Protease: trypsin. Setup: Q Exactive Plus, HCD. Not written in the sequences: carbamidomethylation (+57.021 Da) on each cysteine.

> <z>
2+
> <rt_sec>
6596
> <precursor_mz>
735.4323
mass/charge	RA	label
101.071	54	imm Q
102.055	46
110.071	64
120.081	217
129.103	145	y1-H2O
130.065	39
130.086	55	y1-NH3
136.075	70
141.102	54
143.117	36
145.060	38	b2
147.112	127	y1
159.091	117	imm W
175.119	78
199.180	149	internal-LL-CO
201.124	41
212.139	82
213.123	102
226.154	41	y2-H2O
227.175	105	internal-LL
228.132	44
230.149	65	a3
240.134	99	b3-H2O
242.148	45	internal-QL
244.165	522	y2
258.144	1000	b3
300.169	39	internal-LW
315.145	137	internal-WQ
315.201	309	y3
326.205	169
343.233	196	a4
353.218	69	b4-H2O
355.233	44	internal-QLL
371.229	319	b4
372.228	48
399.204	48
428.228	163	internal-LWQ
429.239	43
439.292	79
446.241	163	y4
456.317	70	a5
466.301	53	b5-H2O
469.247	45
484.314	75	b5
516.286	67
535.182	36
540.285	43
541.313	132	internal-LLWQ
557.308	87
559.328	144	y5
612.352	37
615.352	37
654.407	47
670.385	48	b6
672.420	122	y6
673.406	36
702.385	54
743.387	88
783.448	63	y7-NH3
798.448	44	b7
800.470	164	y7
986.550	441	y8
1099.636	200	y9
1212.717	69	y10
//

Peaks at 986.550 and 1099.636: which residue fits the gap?
The peaks are 113.086 apart, matching leucine or isoleucine (L/I) with residue mass 113.084.

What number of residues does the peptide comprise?
Peptide length = 13 residues.

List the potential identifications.
SGLLLWQLLMAPK - 99%

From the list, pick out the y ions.
y1, y2, y3, y4, y5, y6, y7, y8, y9 and y10.

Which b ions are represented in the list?
b2, b3, b4, b5, b6 and b7.

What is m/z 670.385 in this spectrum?
What appears at m/z 670.385 is b6, namely the first 6 residues (SGLLLW), charge 1+.

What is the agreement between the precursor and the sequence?
The calculated m/z comes out at 735.4311, for an error of +1.7 ppm.